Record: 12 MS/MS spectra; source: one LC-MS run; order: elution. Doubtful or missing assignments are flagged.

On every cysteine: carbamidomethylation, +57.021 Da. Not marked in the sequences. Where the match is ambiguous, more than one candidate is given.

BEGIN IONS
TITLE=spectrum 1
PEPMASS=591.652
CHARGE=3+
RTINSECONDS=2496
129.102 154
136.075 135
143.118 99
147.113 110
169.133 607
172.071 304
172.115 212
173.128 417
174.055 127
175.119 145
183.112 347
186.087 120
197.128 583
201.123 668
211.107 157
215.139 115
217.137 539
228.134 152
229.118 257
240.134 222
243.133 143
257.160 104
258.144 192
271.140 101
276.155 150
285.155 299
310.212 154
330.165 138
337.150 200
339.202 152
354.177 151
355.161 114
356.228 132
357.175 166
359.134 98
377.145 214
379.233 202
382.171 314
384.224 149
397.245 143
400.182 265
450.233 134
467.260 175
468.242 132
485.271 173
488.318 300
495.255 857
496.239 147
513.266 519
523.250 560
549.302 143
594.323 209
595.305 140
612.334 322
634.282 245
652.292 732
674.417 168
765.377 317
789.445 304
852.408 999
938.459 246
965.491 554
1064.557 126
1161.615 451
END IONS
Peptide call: EVGNIVPVISIEGW(+3.99)EK
Match confidence: 0.90
Bond coverage: 12 of 15
Protein: Fe-S oxidoreductase (COPRO5265_1239, B5Y9U8)
Protein positions: 200-215
Ions assigned: 129.102 -> y1-H2O | 147.113 -> y1 | 169.133 -> VP-CO internal | 172.071 -> GN internal | 197.128 -> VP internal | 201.123 -> a2 | 211.107 -> b2-H2O | 215.139 -> IE-CO internal | 228.134 -> NI internal | 229.118 -> b2 | 243.133 -> IE internal | 258.144 -> a3 | 271.140 -> VGN internal | 276.155 -> y2 | 285.155 -> GNI internal | 310.212 -> IVP internal | 330.165 -> SIE internal | 359.134 -> EGW(+3.99)-H2O internal | 377.145 -> EGW(+3.99) internal | 382.171 -> b4-H2O | 384.224 -> VGNI internal | 397.245 -> PVIS internal | 400.182 -> b4 | 485.271 -> a5 | 495.255 -> b5-H2O | 496.239 -> b5-NH3 | 513.266 -> b5 | 523.250 -> y4 | 594.323 -> b6-H2O | 595.305 -> b6-NH3 | 612.334 -> b6 | 634.282 -> y5-H2O | 652.292 -> y5 | 765.377 -> y6 | 852.408 -> y7 | 965.491 -> y8 | 1064.557 -> y9 | 1161.615 -> y10

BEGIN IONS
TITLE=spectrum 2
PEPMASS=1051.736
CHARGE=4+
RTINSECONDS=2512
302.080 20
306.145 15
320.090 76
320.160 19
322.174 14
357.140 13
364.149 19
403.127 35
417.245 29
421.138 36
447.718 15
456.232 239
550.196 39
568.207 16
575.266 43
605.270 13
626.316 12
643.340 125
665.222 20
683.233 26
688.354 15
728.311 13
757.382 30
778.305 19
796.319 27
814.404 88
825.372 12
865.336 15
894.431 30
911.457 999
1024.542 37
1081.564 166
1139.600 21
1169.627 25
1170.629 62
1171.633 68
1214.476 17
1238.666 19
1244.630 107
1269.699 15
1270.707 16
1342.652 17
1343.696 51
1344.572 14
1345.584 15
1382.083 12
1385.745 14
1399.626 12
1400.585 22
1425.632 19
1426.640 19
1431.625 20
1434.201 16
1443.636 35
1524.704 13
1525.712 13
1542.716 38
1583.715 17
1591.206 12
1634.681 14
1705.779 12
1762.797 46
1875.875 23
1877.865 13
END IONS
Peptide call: N(+0.98)GM(+15.99)TFDLSWYSVPKEEEDKEEETVVYGIPGNPELER
Match confidence: 0.90
Bond coverage: 14 of 35
Protein: DUF1911 domain-containing protein (Cthe_2855, A3DJC5)
Protein positions: 247-282
Ions assigned: 302.080 -> b3-H2O | 320.090 -> b3 | 320.160 -> VYG internal | 322.174 -> y5++ | 357.140 -> b4-CH4SO | 364.149 -> TFD internal | 403.127 -> b4-H2O | 417.245 -> y3 | 421.138 -> b4 | 447.718 -> y8-NH3++ | 456.232 -> y8++ | 550.196 -> b5-H2O | 568.207 -> b5 | 626.316 -> y5-NH3 | 643.340 -> y5 | 665.222 -> b6-H2O | 683.233 -> b6 | 728.311 -> PKEEED internal | 757.382 -> y6 | 778.305 -> b7-H2O | 796.319 -> b7 | 814.404 -> y7 | 865.336 -> b8-H2O | 894.431 -> y8-NH3 | 911.457 -> y8 | 1024.542 -> y9 | 1081.564 -> y10 | 1214.476 -> b10-H2O | 1244.630 -> y11 | 1343.696 -> y12 | 1400.585 -> b12-H2O | 1434.201 -> y25-H2O++

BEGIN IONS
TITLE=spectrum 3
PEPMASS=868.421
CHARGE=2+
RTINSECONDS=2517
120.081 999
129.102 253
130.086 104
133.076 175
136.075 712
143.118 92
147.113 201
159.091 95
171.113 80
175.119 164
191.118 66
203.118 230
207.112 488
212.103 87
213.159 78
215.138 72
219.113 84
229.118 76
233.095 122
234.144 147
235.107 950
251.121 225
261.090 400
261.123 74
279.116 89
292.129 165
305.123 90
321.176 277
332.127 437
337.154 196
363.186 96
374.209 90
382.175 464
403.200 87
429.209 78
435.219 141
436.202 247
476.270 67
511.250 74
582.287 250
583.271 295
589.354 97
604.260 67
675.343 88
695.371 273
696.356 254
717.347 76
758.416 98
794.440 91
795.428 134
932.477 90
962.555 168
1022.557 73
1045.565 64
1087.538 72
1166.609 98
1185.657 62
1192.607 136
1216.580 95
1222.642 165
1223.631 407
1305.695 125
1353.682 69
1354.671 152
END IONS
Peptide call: YAFMGGSN(+0.98)LVIFNSSK
Match confidence: 0.50
Lower-ranked matches: YAFMGGSNLVIFN(+0.98)SSK [0.45]
These differ only in where the modification sits.
Protein: Extracellular solute-binding protein family 1 (Cthe_1020, A3DE73)
Protein positions: 329-344
Ions assigned (best match): 120.081 -> Imm-F | 129.102 -> y1-H2O | 130.086 -> y1-NH3 | 136.075 -> Imm-Y | 147.113 -> y1 | 191.118 -> AF-CO internal | 207.112 -> a2 | 213.159 -> LV internal | 219.113 -> AF internal | 229.118 -> N(+0.98)L internal | 234.144 -> y2 | 235.107 -> b2 | 251.121 -> FM-CO internal | 279.116 -> FM internal | 321.176 -> y3 | 382.175 -> b3 | 435.219 -> y4 | 582.287 -> y5 | 695.371 -> y6 | 794.440 -> y7 | 1022.557 -> y9 | 1166.609 -> y11 | 1223.631 -> y12 | 1354.671 -> y13

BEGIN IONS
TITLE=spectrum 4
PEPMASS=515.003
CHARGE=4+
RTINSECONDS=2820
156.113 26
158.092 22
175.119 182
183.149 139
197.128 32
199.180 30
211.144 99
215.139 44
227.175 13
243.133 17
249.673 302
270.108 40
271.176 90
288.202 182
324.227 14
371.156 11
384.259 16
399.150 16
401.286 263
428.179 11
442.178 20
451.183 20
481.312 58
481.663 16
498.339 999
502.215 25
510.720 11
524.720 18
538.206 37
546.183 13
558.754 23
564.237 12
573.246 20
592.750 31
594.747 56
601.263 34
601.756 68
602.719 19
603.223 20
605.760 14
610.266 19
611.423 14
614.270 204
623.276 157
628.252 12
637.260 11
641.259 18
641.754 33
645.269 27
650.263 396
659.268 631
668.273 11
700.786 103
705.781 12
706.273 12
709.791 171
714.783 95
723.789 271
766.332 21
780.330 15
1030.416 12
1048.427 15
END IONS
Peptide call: ELLNTYEFPGDEIPIIR, carrying a calcium ion in place of two protons (+37.947 Da) at an undetermined site
Match confidence: 0.40
Ions assigned: 158.092 -> y1-NH3 | 175.119 -> y1 | 183.149 -> IP-CO internal | 199.180 -> LL-CO internal | 211.144 -> IP internal | 215.139 -> a2 | 227.175 -> LL internal | 243.133 -> b2 | 249.673 -> y4++ | 270.108 -> PGD internal | 271.176 -> y2-NH3 | 288.202 -> y2 | 324.227 -> IPI internal | 384.259 -> y3-NH3 | 399.150 -> PGDE internal | 401.286 -> y3 | 481.312 -> y4-NH3 | 498.339 -> y4 | 611.423 -> y5 | 1030.416 -> b8-H2O | 1048.427 -> b8

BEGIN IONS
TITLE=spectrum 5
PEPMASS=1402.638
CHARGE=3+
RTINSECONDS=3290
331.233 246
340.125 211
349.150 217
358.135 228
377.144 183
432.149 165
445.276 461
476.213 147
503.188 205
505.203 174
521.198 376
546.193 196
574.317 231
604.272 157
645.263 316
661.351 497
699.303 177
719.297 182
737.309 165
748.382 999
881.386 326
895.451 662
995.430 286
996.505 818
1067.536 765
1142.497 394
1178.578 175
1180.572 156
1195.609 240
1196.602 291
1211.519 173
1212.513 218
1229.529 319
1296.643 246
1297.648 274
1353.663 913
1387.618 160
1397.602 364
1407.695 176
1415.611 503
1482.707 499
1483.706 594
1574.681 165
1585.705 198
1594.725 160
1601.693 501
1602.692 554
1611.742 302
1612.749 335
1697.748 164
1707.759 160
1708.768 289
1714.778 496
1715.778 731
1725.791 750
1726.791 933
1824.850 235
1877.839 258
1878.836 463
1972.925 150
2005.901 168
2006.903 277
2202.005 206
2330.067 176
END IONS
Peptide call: NDW(+15.99)NVVHNFSWWIYGAGGDFVNEEGTQATFSSENALK
Match confidence: 0.70
Ions assigned: 331.233 -> y3 | 349.150 -> NFS internal | 377.144 -> GGDF internal | 432.149 -> b3 | 445.276 -> y4 | 476.213 -> DFVN internal | 546.193 -> b4 | 574.317 -> y5 | 645.263 -> b5 | 661.351 -> y6 | 699.303 -> b11-H2O++ | 748.382 -> y7 | 881.386 -> b7 | 895.451 -> y8 | 995.430 -> b8 | 996.505 -> y9 | 1067.536 -> y10 | 1142.497 -> b9 | 1178.578 -> y11-NH3 | 1211.519 -> b10-H2O | 1212.513 -> b10-NH3 | 1229.529 -> b10 | 1296.643 -> y12 | 1297.648 -> y12 iso1 | 1353.663 -> y13 | 1387.618 -> y26-NH3++ | 1397.602 -> b11-H2O | 1415.611 -> b11 | 1482.707 -> y14 | 1483.706 -> y14 iso1 | 1594.725 -> y15-NH3 | 1601.693 -> b12 | 1602.692 -> b12 iso1 | 1611.742 -> y15 | 1612.749 -> y15 iso1 | 1697.748 -> b13-NH3 | 1708.768 -> y16-NH3 | 1714.778 -> b13 | 1715.778 -> b13 iso1 | 1725.791 -> y16 | 1726.791 -> y16 iso1 | 1824.850 -> y17 | 1877.839 -> b14 | 1878.836 -> b14 iso1 | 2005.901 -> b16 | 2006.903 -> b16 iso1

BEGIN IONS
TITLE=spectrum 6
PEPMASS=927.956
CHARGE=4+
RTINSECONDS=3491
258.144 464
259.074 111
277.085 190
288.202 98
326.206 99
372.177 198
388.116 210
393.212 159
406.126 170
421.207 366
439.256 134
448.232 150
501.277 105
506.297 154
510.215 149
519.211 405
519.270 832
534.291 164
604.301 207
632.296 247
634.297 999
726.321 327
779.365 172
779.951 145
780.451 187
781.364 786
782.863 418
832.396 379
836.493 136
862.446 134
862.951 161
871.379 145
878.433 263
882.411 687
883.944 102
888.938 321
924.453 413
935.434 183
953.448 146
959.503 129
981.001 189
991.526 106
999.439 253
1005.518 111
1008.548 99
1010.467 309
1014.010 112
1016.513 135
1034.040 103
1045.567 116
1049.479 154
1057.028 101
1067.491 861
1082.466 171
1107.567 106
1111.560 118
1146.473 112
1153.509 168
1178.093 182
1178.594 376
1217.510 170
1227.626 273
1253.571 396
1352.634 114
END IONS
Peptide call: IEEM(+15.99)LPIIDKLDEIGYHSLEVWGGATFDACLR isolated at M+2
Match confidence: 0.90
Bond coverage: 15 of 31
Protein: Conserved carboxylase region (Cthe_0701, A3DDA7)
Protein positions: 25-56
Ions assigned: 259.074 -> EM(+15.99)-H2O internal | 277.085 -> EM(+15.99) internal | 288.202 -> y2 | 372.177 -> b3 | 388.116 -> EEM(+15.99)-H2O internal | 406.126 -> EEM(+15.99) internal | 439.256 -> PIID internal | 448.232 -> y3 | 519.211 -> b4 | 519.270 -> y4 | 604.301 -> a5 | 632.296 -> b5 | 634.297 -> y5 | 781.364 -> y6 | 832.396 -> y15-H2O++ | 882.411 -> y7 | 935.434 -> y8-H2O | 953.448 -> y8 | 1010.467 -> y9 | 1049.479 -> y10-H2O | 1057.028 -> b18++ | 1067.491 -> y10 | 1178.093 -> b20++ | 1178.594 -> b20++ iso1 | 1227.626 -> b21++ | 1253.571 -> y11 | 1352.634 -> y12

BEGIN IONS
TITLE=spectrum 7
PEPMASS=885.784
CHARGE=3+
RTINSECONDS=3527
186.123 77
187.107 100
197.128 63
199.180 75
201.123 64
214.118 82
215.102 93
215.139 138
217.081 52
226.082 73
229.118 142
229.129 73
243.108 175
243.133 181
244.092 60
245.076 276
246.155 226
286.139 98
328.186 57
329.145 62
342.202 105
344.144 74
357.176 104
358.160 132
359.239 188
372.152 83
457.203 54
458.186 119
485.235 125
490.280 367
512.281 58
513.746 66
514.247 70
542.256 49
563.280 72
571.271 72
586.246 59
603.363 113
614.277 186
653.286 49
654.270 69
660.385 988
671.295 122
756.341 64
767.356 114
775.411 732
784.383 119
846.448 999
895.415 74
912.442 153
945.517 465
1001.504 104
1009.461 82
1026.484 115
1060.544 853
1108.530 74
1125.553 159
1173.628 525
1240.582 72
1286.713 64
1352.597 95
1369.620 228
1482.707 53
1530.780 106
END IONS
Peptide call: IEN(+0.98)REGVQNIDEIINAADGIMIAR
Match confidence: 0.40
Lower-ranked matches: IENREGVQN(+0.98)IDEIINAADGIMIAR [0.25]; IENREGVQNIDEIIN(+0.98)AADGIMIAR [0.15]; IENREGVQ(+0.98)NIDEIINAADGIMIAR [0.05]
Protein: Pyruvate kinase (pyk, F4LWJ6)
Protein positions: 219-242
Ions assigned (best match): 215.139 -> a2 | 229.129 -> y2-NH3 | 243.133 -> b2 | 244.092 -> ADG internal | 246.155 -> y2 | 286.139 -> EGV internal | 357.176 -> ADGI internal | 358.160 -> b3 | 359.239 -> y3 | 372.152 -> NAAD internal | 490.280 -> y4 | 603.363 -> y5 | 660.385 -> y6 | 775.411 -> y7 | 846.448 -> y8

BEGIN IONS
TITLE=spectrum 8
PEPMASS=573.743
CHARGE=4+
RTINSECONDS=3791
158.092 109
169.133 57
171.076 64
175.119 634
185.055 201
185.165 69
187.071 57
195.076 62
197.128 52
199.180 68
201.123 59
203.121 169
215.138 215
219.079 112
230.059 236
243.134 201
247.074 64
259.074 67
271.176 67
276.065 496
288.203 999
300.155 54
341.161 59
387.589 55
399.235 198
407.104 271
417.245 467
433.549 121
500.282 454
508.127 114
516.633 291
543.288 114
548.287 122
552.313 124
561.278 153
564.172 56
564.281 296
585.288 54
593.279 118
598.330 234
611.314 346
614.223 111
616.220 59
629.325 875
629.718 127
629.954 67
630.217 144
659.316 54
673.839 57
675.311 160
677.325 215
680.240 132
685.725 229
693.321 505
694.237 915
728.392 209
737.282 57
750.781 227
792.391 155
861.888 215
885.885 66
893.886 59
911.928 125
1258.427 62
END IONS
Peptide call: CDMVDDEELLELVEM(+15.99)EIR with a potassium ion in place of a proton (+37.956 Da) (unlocalised)
Match confidence: 0.90
Protein: Elongation factor Tu (tuf, A3DJ00)
Protein positions: 138-155
Ions assigned: 158.092 -> y1-NH3 | 175.119 -> y1 | 271.176 -> y2-NH3 | 276.065 -> b2 | 288.203 -> y2 | 399.235 -> y3-H2O | 407.104 -> b3 | 417.245 -> y3 | 500.282 -> y4-CH4SO | 564.281 -> y4 | 629.325 -> y5-CH4SO | 675.311 -> y5-H2O | 693.321 -> y5 | 728.392 -> y6-CH4SO | 792.391 -> y6 | 861.888 -> y14-CH4SO++ | 893.886 -> y14++ | 1258.427 -> b10

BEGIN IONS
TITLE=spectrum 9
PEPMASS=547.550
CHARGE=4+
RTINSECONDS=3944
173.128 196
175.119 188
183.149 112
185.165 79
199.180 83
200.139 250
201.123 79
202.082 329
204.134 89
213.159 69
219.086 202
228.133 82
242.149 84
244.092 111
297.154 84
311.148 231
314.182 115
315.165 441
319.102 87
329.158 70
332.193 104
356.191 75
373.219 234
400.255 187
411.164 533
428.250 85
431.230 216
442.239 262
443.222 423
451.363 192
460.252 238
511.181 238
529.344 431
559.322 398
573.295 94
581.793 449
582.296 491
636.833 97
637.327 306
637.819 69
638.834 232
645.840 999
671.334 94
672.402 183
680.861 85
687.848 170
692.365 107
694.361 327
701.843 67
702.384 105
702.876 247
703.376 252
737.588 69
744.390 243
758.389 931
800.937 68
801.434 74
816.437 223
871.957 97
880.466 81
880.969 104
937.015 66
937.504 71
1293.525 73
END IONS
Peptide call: ISNIQDILPLLEQIVQQGK and a potassium ion in place of a proton (+37.956 Da), position not fixed by the fragments
Match confidence: 0.90
Protein: Chaperonin GroEL (groEL, P48212)
Protein positions: 225-243
Ions assigned: 173.128 -> a2 | 201.123 -> b2 | 204.134 -> y2 | 297.154 -> b3-H2O | 314.182 -> y3-H2O | 315.165 -> b3 | 332.193 -> y3 | 356.191 -> NIQ internal | 400.255 -> a4 | 428.250 -> b4 | 442.239 -> y4-H2O | 443.222 -> y4-NH3 | 460.252 -> y4 | 559.322 -> y5 | 636.833 -> y11-H2O++ | 637.327 -> y11-NH3++ | 645.840 -> y11++ | 671.334 -> b6 | 672.402 -> y6 | 702.384 -> y12++ | 816.437 -> y14++ | 871.957 -> y15-NH3++ | 880.466 -> y15++ | 880.969 -> y15++ iso1 | 937.015 -> y16++

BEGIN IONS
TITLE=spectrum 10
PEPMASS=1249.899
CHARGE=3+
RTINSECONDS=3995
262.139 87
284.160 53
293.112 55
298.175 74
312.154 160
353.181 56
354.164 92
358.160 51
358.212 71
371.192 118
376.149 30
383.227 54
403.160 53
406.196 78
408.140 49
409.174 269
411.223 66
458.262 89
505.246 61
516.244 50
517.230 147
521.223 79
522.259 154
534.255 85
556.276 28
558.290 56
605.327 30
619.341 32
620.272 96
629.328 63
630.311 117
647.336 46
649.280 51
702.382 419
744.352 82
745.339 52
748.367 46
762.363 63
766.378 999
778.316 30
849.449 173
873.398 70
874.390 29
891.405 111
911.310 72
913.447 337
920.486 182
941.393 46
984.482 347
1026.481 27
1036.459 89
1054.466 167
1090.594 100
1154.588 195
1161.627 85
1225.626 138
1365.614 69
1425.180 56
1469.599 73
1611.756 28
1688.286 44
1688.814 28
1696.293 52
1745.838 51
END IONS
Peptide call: QLEYLDEYPDVVFACCGGGSNFAGIAFPFLM(+15.99)DK isolated at M+1
Match confidence: 0.99
Bond coverage: 16 of 32
Protein: Tryptophan synthase beta chain (trpB, A3DER4)
Protein positions: 251-283
Ions assigned: 262.139 -> y2 | 293.112 -> EY internal | 312.154 -> PDV internal | 353.181 -> b3-H2O | 354.164 -> b3-NH3 | 358.160 -> LDE internal | 358.212 -> PFL internal | 371.192 -> b3 | 376.149 -> YPD internal | 406.196 -> LEY internal | 408.140 -> DEY internal | 409.174 -> y3 | 411.223 -> PDVV internal | 458.262 -> y4-CH4SO | 505.246 -> PFLM(+15.99) internal | 516.244 -> b4-H2O | 517.230 -> b4-NH3 | 521.223 -> EYLD internal | 522.259 -> y4 | 534.255 -> b4 | 558.290 -> PDVVF internal | 605.327 -> y5-CH4SO | 619.341 -> a5 | 620.272 -> PFLM(+15.99)D internal | 629.328 -> b5-H2O | 630.311 -> b5-NH3 | 647.336 -> b5 | 702.382 -> y6-CH4SO | 744.352 -> b6-H2O | 745.339 -> b6-NH3 | 748.367 -> y6-H2O | 762.363 -> b6 | 766.378 -> y6 | 849.449 -> y7-CH4SO | 873.398 -> b7-H2O | 891.405 -> b7 | 913.447 -> y7 | 920.486 -> y8-CH4SO | 984.482 -> y8 | 1026.481 -> a8 | 1036.459 -> b8-H2O | 1054.466 -> b8 | 1090.594 -> y10-CH4SO | 1154.588 -> y10 | 1161.627 -> y11-CH4SO | 1225.626 -> y11 | 1365.614 -> b11 | 1611.756 -> b13

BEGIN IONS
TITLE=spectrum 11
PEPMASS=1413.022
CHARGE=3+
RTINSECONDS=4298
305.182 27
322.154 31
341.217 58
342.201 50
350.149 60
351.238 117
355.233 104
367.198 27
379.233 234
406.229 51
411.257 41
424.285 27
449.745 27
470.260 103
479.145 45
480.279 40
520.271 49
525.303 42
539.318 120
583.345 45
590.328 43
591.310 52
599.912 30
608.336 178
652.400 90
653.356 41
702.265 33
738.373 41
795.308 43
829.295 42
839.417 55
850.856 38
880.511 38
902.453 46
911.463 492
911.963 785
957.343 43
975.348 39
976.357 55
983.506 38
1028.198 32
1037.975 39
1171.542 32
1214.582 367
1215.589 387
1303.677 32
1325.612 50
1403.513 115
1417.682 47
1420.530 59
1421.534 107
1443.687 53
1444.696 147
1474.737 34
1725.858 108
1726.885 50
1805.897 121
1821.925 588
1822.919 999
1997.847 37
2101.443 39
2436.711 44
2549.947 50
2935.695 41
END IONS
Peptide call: YWTDM(+15.99)DFTTENPSLIQIVELPPAITQPMFTFANTGTK isolated at M+3
Match confidence: 0.80
Lower-ranked matches: YWTDM(+15.99)DFTTENPSLIQIVELPPAITQ(+0.98)PMFTFANTGTK isolated at M+2 [0.05]
Either deamidation, or the instrument picked a heavier isotope.
Protein: Copper amine oxidase-like domain-containing protein (Cthe_1912, A3DGQ2)
Protein positions: 113-149
Ions assigned (best match): 305.182 -> y3 | 322.154 -> a2 | 341.217 -> QIV internal | 342.201 -> IVE internal | 350.149 -> b2 | 355.233 -> LIQ internal | 379.233 -> LPPA internal | 406.229 -> y4 | 411.257 -> PSLI internal | 470.260 -> QIVE internal | 479.145 -> TDM(+15.99)D internal | 480.279 -> PPAIT internal | 520.271 -> y5 | 539.318 -> PSLIQ internal | 591.310 -> y6 | 608.336 -> PPAITQ internal | 652.400 -> PSLIQI internal | 738.373 -> y7 | 839.417 -> y8 | 902.453 -> y17-H2O++ | 911.463 -> y17++ | 911.963 -> y17++ iso1 | 957.343 -> b7-H2O | 975.348 -> b7 | 976.357 -> b7 iso1 | 1214.582 -> y11 | 1215.589 -> y11 iso1 | 1325.612 -> y12-NH3 | 1403.513 -> b11-NH3 | 1420.530 -> b11 | 1421.534 -> b11 iso1 | 1443.687 -> y13 | 1444.696 -> y13 iso1 | 1821.925 -> y17 | 1822.919 -> y17 iso1

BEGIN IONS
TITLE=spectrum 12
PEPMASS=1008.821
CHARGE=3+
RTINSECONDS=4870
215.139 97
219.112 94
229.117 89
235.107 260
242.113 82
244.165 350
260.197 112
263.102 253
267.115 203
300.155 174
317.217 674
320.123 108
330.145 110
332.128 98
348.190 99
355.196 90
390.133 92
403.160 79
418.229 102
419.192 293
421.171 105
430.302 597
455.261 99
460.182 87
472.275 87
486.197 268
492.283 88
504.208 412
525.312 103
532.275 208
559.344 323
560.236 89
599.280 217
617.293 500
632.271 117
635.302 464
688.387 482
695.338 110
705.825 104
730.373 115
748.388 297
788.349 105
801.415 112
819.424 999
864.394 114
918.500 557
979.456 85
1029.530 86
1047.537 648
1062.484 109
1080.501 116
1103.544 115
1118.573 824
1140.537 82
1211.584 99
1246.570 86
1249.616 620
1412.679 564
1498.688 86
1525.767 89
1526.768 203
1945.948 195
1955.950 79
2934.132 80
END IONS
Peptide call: DFGTTILACTPSYALYMAEVMEELGIK isolated at M+1
Match confidence: 0.99
Bond coverage: 19 of 26
Protein: Phenylacetate-coenzyme A ligase (Cthe_0615, A3DD21)
Protein positions: 173-199
Ions assigned: 215.139 -> TI internal | 229.117 -> EV internal | 235.107 -> a2 | 260.197 -> y2 | 263.102 -> b2 | 300.155 -> AEV internal | 317.217 -> y3 | 320.123 -> b3 | 332.128 -> MAE internal | 348.190 -> YAL internal | 390.133 -> MEE internal | 403.160 -> b4-H2O | 419.192 -> PSYA internal | 421.171 -> b4 | 430.302 -> y4 | 504.208 -> b5-H2O | 532.275 -> PSYAL internal | 559.344 -> y5 | 617.293 -> b6-H2O | 635.302 -> b6 | 688.387 -> y6 | 695.338 -> PSYALY internal | 730.373 -> b7-H2O | 748.388 -> b7 | 801.415 -> b8-H2O | 819.424 -> b8 | 918.500 -> y8 | 979.456 -> b9 | 1029.530 -> y9-H2O | 1047.537 -> y9 | 1062.484 -> b10-H2O | 1080.501 -> b10 | 1118.573 -> y10 | 1246.570 -> b12-H2O | 1249.616 -> y11 | 1412.679 -> y12 | 1498.688 -> b14 | 1525.767 -> y13 | 1526.768 -> y13 iso1

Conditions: Sample conditions: organism: SEM1b microbial consortium (Ruminiclostridium thermocellum, Coprothermobacter proteolyticus, Methanothermobacter thermautotrophicus and others); material: cells from culture; medium: spruce cellulose medium; time: 18 h. The digestion used trypsin. Peptides were fragmented with HCD and the spectra were recorded on Q Exactive.